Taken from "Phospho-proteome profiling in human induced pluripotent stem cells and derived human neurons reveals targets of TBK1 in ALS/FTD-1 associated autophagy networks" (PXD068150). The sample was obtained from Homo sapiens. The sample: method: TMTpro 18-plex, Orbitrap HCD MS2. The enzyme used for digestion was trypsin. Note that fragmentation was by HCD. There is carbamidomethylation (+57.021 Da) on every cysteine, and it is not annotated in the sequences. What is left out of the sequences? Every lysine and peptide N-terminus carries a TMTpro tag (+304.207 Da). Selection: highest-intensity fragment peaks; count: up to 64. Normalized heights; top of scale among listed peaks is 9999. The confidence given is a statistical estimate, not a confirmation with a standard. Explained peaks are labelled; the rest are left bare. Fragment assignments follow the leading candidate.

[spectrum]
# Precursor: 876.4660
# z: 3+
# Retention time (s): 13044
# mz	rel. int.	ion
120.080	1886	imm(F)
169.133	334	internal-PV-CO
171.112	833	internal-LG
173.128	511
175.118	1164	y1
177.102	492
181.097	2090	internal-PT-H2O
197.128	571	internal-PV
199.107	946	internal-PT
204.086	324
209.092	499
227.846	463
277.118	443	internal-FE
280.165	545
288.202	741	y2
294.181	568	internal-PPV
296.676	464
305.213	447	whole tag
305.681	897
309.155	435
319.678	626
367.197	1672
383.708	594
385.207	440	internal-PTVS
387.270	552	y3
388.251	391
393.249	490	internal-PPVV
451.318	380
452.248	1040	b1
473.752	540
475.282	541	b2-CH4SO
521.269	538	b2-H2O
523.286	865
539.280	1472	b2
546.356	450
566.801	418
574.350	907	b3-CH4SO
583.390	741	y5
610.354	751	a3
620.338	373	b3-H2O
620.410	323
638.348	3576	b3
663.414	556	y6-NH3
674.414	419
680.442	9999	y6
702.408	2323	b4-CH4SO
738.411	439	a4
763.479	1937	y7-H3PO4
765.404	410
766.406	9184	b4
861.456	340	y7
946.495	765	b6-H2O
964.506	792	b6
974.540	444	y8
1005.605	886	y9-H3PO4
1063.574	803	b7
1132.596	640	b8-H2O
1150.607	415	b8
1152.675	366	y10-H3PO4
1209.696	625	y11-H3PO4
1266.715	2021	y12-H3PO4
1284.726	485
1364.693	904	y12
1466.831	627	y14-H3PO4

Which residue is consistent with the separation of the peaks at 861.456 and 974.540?
Gap of 113.084 observed, consistent with residue mass 113.084 for leucine or isoleucine (L/I).

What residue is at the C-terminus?
Arginine [R].

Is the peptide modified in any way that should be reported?
Yes. Modification list: oxidation on M1 and phosphorylation on T15.

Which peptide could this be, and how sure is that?
M[Oxidation]SVQPTVSLGGFEIT[Phospho]PPVVLR
Conf.: 0.99

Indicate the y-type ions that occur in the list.
y1, y2, y3, y5, y6, y7, y8 and y12.

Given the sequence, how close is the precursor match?
A theoretical m/z of 876.4661 puts the error at -0.2 ppm.

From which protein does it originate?
Nucleophosmin (NPM1, P06748), residues 81 to 101.